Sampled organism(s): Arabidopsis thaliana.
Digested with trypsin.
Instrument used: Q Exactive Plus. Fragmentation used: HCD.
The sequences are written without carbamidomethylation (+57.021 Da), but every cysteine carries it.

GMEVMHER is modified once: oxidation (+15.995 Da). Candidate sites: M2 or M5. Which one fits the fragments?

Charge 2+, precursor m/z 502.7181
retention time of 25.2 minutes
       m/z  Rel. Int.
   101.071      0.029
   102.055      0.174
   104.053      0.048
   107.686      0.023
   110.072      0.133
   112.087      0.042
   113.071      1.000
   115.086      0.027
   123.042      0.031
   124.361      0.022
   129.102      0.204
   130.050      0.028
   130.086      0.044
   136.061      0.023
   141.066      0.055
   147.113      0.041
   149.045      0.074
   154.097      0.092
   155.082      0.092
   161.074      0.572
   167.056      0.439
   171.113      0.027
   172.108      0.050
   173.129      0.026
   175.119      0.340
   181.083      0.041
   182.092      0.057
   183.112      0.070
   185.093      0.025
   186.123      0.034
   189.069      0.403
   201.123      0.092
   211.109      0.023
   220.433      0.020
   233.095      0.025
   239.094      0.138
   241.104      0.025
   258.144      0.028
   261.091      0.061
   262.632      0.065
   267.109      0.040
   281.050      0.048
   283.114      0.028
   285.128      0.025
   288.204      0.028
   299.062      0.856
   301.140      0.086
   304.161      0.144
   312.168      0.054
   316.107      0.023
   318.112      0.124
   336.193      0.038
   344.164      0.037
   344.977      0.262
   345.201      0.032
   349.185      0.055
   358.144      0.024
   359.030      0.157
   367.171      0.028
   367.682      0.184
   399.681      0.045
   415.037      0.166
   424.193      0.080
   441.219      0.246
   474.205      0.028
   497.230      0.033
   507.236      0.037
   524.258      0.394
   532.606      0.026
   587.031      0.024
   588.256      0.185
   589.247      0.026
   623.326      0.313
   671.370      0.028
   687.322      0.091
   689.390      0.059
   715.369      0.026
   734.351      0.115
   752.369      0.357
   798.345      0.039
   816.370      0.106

Looking at b2 at 189.069, b3 at 318.112 and y4 at 588.256, the match is with M5, not with M2. So it is M5: GMEVM(+15.99)HER.

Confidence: confident, 99%
Assignments:
m/z 175.119: y1
m/z 304.161: y2
m/z 441.219: y3
m/z 588.256: y4
m/z 687.322: y5
m/z 344.164: y5²⁺
m/z 816.370: y6
m/z 474.205: y7²⁺
m/z 189.069: b2
m/z 318.112: b3
m/z 424.193: y3-NH3
m/z 524.258: y4-CH4SO
m/z 623.326: y5-CH4SO
m/z 312.168: y5-CH4SO²⁺
m/z 752.369: y6-CH4SO
m/z 399.681: y6-H2O²⁺
m/z 161.074: a2
m/z 102.055: Imm-E
m/z 104.053: Imm-M
m/z 110.072: Imm-H
m/z 112.087: Imm-R-NH3